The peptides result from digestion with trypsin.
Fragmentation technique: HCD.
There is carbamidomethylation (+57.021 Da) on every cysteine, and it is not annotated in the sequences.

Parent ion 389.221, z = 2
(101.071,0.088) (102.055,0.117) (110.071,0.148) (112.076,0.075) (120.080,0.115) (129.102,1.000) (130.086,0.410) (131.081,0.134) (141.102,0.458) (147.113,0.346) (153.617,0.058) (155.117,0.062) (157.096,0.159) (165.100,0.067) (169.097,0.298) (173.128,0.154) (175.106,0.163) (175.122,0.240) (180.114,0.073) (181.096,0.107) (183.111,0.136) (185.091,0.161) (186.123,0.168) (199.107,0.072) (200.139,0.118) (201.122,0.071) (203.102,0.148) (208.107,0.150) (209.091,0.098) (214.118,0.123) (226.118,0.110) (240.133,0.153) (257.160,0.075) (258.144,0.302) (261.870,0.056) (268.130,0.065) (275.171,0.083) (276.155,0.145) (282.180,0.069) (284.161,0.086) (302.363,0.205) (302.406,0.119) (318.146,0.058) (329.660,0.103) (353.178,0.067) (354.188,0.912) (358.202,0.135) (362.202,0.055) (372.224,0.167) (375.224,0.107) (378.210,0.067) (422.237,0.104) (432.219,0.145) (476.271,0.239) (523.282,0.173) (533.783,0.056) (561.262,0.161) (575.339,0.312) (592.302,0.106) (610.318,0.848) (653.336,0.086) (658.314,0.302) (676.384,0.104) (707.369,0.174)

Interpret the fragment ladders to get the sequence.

In neutral form, the 2+ precursor at m/z 389.221 has a mass of 776.427 Da.

Reading the y ions from the C-terminus, with water plus a proton (19.018) as the start:
y1 147.113: +128.095 = K
y2 276.155: +129.042 = E
y3 375.224: +99.069 = V
y4 476.271: +101.047 = T
y5 575.339: +99.068 = V
y6 676.384: +101.045 = T
Last y ion to MH+: 101.05 = T

The matched peptide reads TTVTVEK and has a calculated mass of 776.428 Da.

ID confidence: firm, 99%
Labelled peaks: immonium E (102.055), y(1)-H2O (129.102), y(1)-NH3 (130.086), y(1) (147.113), a(2) (175.106), b(2)-H2O (185.091), b(2) (203.102), y(2)-H2O (258.144), y(2) (276.155), b(3)-H2O (284.161), y(3) (375.224), y(4) (476.271), y(5) (575.339), y(6) (676.384)